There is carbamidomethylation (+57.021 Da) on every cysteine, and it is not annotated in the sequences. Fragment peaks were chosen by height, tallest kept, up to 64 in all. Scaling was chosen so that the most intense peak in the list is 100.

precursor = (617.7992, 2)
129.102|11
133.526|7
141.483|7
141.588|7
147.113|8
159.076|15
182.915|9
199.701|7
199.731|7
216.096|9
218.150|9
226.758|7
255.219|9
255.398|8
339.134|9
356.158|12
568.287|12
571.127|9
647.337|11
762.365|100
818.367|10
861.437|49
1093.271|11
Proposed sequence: TGTNVDSDNLAK
Est. probability: 0.99
Lower-ranked matches: none
Mods: none | Error: +0.1 ppm | Precursor neutral mass: 1233.584 Da | Order taken from the database: T1-G2, T3-N4, S7-L10
Marked peaks:
129.102|11 (y1-H2O)
133.526|7 (?)
141.483|7 (?)
141.588|7 (?)
147.113|8 (y1)
159.076|15 (b2)
182.915|9 (?)
199.701|7 (?)
199.731|7 (?)
216.096|9 (int TN)
218.150|9 (y2)
226.758|7 (?)
255.219|9 (?)
255.398|8 (?)
339.134|9 (?)
356.158|12 (b4-H2O)
568.287|12 (?)
571.127|9 (?)
647.337|11 (y6)
762.365|100 (y7)
818.367|10 (?)
861.437|49 (y8)
1093.271|11 (?)

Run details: The study's record names Spodoptera frugiperda and Trichoplusia ni. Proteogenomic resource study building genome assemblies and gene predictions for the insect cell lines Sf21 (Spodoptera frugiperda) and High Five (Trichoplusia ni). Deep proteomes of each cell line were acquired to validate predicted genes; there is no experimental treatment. Recorded for this sample: strain: High Five; material: cells; extract: tryptic peptides, high pH reversed-phase prefractionated; method: MaxQuant Andromeda peak list, HCD FTMS. The sample was digested using trypsin. Multiply charged fragments may be listed at their singly charged m/z, since the data were charge-deconvoluted.